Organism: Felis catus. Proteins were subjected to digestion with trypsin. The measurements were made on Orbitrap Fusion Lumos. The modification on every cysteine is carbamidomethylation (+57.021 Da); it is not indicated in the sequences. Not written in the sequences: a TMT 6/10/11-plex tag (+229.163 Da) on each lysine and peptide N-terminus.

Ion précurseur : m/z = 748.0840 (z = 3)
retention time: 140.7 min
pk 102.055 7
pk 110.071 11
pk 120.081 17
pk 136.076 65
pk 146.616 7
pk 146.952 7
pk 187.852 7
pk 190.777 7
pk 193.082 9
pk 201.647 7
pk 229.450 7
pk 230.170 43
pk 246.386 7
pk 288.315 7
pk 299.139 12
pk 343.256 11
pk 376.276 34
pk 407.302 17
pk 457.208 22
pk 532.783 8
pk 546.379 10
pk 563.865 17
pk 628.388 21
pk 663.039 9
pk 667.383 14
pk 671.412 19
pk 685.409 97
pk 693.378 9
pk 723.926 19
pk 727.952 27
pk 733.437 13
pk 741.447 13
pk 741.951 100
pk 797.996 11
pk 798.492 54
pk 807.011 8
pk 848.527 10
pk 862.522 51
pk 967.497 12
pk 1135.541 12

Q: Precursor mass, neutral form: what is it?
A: It is 2241.230 Da, since (m/z − 1.00728) × 3 gives that value.

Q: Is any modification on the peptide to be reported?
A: No.

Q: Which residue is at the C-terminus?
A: It is serine (S).

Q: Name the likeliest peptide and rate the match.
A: ILKPTDENLLQYYSS (confident)

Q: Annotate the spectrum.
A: 193.082 y2, 343.256 b1, 407.302 b3^2, 563.865 b6^2, 628.388 b7^2, 685.409 b8^2, 741.951 b9^2, 798.492 b10^2, 862.522 b11^2, 733.437 b9-NH3^2, 102.055 imm E, 136.076 imm Y, 230.170 tag ion

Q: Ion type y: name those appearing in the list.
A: y2.

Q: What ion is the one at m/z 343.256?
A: The identity of the m/z 343.256 peak is b1: the first residue (I), charge 1+.

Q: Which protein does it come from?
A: Large ribosomal subunit protein uL15m (MRPL15, A0ABI7Y5R3), residues 282 to 296.

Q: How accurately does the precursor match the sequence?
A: Error in ppm: +0.1 (calculated m/z 748.0839).